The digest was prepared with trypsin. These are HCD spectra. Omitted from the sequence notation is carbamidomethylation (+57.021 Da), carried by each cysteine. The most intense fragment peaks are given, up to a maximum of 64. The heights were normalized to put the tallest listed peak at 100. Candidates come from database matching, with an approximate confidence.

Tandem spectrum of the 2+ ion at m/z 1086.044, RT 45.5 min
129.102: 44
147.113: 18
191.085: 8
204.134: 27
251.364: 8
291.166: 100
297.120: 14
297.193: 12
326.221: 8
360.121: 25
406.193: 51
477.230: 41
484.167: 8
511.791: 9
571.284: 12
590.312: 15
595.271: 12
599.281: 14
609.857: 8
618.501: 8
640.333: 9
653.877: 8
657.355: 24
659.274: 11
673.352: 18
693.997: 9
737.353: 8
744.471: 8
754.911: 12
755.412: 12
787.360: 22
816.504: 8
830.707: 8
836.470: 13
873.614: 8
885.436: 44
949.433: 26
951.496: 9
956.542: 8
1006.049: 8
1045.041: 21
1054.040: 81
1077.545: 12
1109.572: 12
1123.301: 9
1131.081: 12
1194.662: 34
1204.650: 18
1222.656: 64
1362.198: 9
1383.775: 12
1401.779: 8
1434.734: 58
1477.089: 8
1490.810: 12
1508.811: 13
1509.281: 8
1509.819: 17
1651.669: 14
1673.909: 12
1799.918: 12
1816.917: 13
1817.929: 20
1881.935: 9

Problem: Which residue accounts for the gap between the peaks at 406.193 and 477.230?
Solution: That is a gap of 71.037, so it matches alanine (A) (residue mass 71.037).

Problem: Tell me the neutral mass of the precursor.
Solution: It comes to 2170.073 Da, via (m/z − 1.00728) × 2.

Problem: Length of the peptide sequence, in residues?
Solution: Peptide length = 21 residues.

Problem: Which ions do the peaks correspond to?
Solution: 147.11 (y1 +K), 204.13 (y2 +G), 291.17 (y3 +S), 406.19 (y4 +D), 477.23 (y5 +A), 590.31 (y6 +I), 737.35 (y7 +M(ox)), 949.43 (y9 +PD), 1799.92 (y17), 599.28 (b6), 951.50 (b9 +PVR), 1109.57 (b11 +GT), 1222.66 (b12 +I), 1434.73 (b14 +PD), 129.10 (y1-18), 673.35 (y7-64), 885.44 (y9-64), 1508.81 (y15-64), 297.12 (b3-18), 1204.65 (b12-18), 1816.92 (b18-64), 571.28 (a6), 1194.66 (a12), 1054.04 (precursor-64^2+), 360.12 (internal PDM(ox)), 659.27 (internal PDM(ox)IAD), 1509.82 (y15-64 isotope), 1817.93 (b18-64 isotope)

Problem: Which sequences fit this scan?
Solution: EGQGNLPVRGTIPDM(ox)IADSGK (high)

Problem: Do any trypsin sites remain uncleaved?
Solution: The peptide has 1, after R9.

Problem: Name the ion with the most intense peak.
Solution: m/z 291.166, ion y3, the last 3 residues (SGK), charge 1+.